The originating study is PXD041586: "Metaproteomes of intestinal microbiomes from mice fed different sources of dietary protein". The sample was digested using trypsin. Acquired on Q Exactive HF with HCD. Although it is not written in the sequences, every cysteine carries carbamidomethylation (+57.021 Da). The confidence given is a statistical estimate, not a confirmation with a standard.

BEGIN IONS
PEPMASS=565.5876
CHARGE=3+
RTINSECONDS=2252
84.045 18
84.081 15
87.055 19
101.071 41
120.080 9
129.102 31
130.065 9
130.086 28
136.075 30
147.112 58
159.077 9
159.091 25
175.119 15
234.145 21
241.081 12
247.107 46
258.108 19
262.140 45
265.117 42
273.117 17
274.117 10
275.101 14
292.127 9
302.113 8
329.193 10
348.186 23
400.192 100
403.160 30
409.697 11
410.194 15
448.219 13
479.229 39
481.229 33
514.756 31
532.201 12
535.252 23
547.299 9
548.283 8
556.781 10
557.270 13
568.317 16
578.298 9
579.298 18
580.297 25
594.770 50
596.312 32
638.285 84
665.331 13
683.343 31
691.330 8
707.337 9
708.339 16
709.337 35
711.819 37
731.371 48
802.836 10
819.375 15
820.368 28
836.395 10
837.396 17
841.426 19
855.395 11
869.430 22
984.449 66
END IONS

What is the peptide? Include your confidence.
TGNFSCASACGPRPGR, probability 99%

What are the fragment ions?
y12^2 (638.29); y11^2 (594.77); y9^2 (479.23); y13^2 (711.82); y10^2 (514.76); b4-17 (403.16); N immonium (87.06); b3 (273.12); y1 (175.12); y3 (329.19); b2 (159.08); F immonium (120.08)
Likely also present: RQDPVSWDK (2+), giving y1 (147.11); y2 (262.14); b3 (400.19); y3 (448.22); y4 (535.25); b5 (596.31); b6 (683.34); y6 (731.37); b8 (984.45)